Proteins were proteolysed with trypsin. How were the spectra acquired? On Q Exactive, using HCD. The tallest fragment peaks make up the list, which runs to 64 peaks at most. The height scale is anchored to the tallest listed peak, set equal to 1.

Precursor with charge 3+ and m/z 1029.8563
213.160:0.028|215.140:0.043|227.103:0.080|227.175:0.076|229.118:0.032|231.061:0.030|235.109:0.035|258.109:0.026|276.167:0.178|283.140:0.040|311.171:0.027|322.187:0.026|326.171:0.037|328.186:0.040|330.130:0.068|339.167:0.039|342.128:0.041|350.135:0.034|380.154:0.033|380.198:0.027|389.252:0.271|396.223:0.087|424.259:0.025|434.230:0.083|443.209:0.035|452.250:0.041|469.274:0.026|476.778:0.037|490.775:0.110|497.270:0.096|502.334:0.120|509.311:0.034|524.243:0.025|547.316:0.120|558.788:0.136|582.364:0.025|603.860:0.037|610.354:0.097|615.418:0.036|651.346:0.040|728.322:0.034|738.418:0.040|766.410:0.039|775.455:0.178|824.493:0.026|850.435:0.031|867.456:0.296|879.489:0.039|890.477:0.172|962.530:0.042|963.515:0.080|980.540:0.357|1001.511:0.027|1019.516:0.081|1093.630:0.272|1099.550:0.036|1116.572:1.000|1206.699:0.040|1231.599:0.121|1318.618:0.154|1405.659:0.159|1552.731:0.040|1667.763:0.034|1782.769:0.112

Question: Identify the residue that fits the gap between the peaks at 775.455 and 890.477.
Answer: The gap is 115.022, which matches aspartate (D), residue mass 115.027.

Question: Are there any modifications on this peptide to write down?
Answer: Yes, carbamidomethylation on C22.

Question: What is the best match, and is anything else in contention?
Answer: TPANLIQEIILVDDFSSDPEDC[Carbamidomethyl]LLLTR
Posterior probability: 0.99

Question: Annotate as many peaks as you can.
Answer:
| m/z | ion |
|---|---|
| 213.160 | LV internal |
| 215.140 | LT internal |
| 227.103 | PE internal |
| 227.175 | LI internal |
| 231.061 | DD internal |
| 235.109 | FS internal |
| 258.109 | QE internal |
| 276.167 | y2 |
| 283.140 | PAN internal |
| 328.186 | LVD internal |
| 330.130 | VDD internal |
| 342.128 | DPE internal |
| 350.135 | DFS internal |
| 389.252 | y3 |
| 396.223 | PANL internal |
| 469.274 | a5 |
| 497.270 | b5 |
| 502.334 | y4 |
| 509.311 | PANLI internal |
| 558.788 | y9 2+ |
| 582.364 | a6 |
| 610.354 | b6 |
| 615.418 | y5 |
| 738.418 | b7 |
| 775.455 | y6 |
| 850.435 | b8-NH3 |
| 867.456 | b8 |
| 890.477 | y7 |
| 962.530 | b9-H2O |
| 963.515 | b9-NH3 |
| 980.540 | b9 |
| 1001.511 | y8-H2O |
| 1019.516 | y8 |
| 1093.630 | b10 |
| 1099.550 | y9-NH3 |
| 1116.572 | y9 |
| 1206.699 | b11 |
| 1231.599 | y10 |
| 1318.618 | y11 |
| 1405.659 | y12 |
| 1552.731 | y13 |
| 1667.763 | y14 |
| 1782.769 | y15 |

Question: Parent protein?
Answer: Polypeptide N-acetylgalactosaminyltransferase 16 (GALNT16, Q8N428), residues 150 to 176.

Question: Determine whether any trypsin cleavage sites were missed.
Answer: Missed cleavages: none.